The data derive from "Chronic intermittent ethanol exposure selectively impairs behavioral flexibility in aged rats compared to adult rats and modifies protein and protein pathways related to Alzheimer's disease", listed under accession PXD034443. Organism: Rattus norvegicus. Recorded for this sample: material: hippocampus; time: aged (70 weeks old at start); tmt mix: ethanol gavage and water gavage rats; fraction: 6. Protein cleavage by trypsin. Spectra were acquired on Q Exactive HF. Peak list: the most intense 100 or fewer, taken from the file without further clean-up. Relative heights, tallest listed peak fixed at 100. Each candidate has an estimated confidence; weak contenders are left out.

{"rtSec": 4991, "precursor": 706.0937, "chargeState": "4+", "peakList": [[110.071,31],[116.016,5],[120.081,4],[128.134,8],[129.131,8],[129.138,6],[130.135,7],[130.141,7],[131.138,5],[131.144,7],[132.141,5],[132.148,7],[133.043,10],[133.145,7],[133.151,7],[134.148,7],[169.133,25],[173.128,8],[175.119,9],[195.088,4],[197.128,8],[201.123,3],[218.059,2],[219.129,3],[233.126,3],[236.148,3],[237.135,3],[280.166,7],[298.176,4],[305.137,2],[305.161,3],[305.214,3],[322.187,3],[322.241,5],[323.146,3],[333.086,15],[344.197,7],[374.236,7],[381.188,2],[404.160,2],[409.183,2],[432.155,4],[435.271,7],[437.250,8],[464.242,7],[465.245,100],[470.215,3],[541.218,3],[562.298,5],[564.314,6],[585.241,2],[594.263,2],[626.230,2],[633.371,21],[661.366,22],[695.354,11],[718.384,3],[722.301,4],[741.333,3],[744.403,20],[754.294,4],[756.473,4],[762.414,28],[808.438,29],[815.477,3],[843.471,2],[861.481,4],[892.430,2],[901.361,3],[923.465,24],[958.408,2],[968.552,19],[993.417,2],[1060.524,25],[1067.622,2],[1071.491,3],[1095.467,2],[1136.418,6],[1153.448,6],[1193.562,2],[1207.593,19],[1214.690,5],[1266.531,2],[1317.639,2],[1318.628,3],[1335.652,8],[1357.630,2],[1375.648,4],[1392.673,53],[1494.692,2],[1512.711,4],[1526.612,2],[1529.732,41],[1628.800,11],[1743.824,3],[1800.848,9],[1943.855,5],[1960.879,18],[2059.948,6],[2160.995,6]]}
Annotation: y1 at 175.119, y2 at 322.187, y3 at 435.271, y4 at 564.314, y5 at 695.354, y6 at 808.438, y7 at 923.465, y8 at 1060.524, y9 at 1207.593, y10 at 1335.652, y11 at 1392.673, y12 at 1529.732, y13 at 1628.800, y14 at 1743.824, y15 at 1800.848, y16 at 1960.879, y17 at 2059.948, y18 at 2160.995, b1 at 465.245, b2 at 562.298, b3 at 661.366, b4 at 762.414, b5 at 861.481, b8 at 1193.562, y2-17 at 305.161, y10-18 at 1317.639, y10-17 at 1318.628, y11-17 at 1375.648, y12-17 at 1512.711, y16-17 at 1943.855, b4-18 at 744.403, b5-18 at 843.471, a1 at 437.250, a3 at 633.371, internal-PV-28 at 169.133, internal-VT-28 at 173.128, internal-HG at 195.088, internal-PV at 197.128, internal-VT at 201.123, internal-C(+57.02)G at 218.059, internal-VH at 237.135, internal-PVT-18 at 280.166, internal-PVT at 298.176, internal-HGQ at 323.146, internal-C(+57.02)GD at 333.086, internal-GDVH at 409.183, internal-VC(+57.02)GD at 432.155, internal-HGQF at 470.215, H immonium at 110.071, F immonium at 120.081, C(cam) immonium at 133.043, tag ion at 305.214, tag reporter at 128.134, tag reporter at 129.131, tag reporter at 129.138, tag reporter at 130.135, tag reporter at 130.141, tag reporter at 131.138, tag reporter at 131.144, tag reporter at 132.141, tag reporter at 132.148, tag reporter at 133.145, tag reporter at 133.151, tag reporter at 134.148
Proposed sequence: (+304.21)-C(+57.02)PVTVC(+57.02)GDVHGQFHDLMELFR (99%)
Molecular formula: C117[13C]7H190N32[15N]2O35S3; Monoisotopic mass: 2820.3471 Da; Precursor mass error: -0.5 ppm; Stretches of unproven order: none